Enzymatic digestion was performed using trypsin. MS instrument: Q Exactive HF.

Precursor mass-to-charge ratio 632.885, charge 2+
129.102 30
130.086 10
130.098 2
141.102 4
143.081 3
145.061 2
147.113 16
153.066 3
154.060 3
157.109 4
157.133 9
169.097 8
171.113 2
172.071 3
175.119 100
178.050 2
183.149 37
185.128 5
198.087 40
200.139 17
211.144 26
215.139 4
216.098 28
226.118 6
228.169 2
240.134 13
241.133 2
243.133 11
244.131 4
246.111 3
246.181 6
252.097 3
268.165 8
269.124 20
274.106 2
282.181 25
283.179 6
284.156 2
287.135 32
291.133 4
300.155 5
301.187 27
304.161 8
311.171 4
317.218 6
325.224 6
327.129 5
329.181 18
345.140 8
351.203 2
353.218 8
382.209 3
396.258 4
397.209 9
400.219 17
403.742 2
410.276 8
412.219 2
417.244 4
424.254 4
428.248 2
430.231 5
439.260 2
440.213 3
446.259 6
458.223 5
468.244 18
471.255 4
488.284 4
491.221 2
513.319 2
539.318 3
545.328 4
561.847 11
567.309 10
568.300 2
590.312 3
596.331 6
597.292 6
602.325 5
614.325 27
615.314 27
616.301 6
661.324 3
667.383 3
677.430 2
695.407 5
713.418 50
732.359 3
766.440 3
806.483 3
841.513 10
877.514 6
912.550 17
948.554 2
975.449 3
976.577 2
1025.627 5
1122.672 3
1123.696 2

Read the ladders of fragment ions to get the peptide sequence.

The precursor at m/z 632.885 with charge 2+ has a neutral mass of 1263.755 Da.

y ions in order from the C-terminus, measured from water plus a proton (19.018):
y1 147.113: +128.095 = K
y2 246.181: +99.068 = V
y3 317.218: +71.037 = A
y4 446.259: +129.041 = E
y5 545.328: +99.069 = V
y7 713.418: +168.090 = a gap that may be A + P (this step gives no order)
y8 841.513: +128.095 = K
y9 912.550: +71.037 = A
y10 1025.627: +113.077 = L/I
Difference between MH+ and the last y ion: 239.14 = a gap that this step does not resolve

b ions: N-terminus first, starting mass one proton (1.007):
b2 143.081: +142.074 = a mass that would fit A + A
b3 240.134: +97.053 = P
b4 353.218: +113.084 = L/I
b5 424.254: +71.036 = A
b 948.554: +524.300 = a gap that this step does not resolve
The gap from the last b ion to the whole peptide (MH+, less water) is 298.20, which corresponds to a gap that this step does not resolve

From these steps alone: <gap 142.074>PLAK<gap 168.090>VEAVK. L = Leu or Ile.

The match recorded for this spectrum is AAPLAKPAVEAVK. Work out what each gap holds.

142.074 Da is AA, whose residues add up to 142.074.
168.090 Da is PA, whose residues add up to 168.090.
Calculated mass 1263.755 Da; observed 1263.755 Da.

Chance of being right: 0.99
Explained peaks: 129.10 is y1-H2O; 130.09 is y1-NH3; 143.08 is b2; 147.11 is y1; 228.17 is y2-H2O; 240.13 is b3; 246.18 is y2; 268.17 is b6-NH3²⁺; 282.18 is int. APL; 300.16 is int. AVE; 317.22 is y3; 325.22 is a4; 353.22 is b4; 396.26 is a5; 397.21 is int. PAVE; 410.28 is int. PLAK; 424.25 is b5; 428.25 is y4-H2O; 446.26 is y4; 468.24 is int. PAVEA; 513.32 is y10²⁺; 545.33 is y5; 561.85 is y11²⁺; 567.31 is int. PAVEAV; 695.41 is y7-H2O; 713.42 is y7; 841.51 is y8; 912.55 is y9; 948.55 is b10; 1025.63 is y10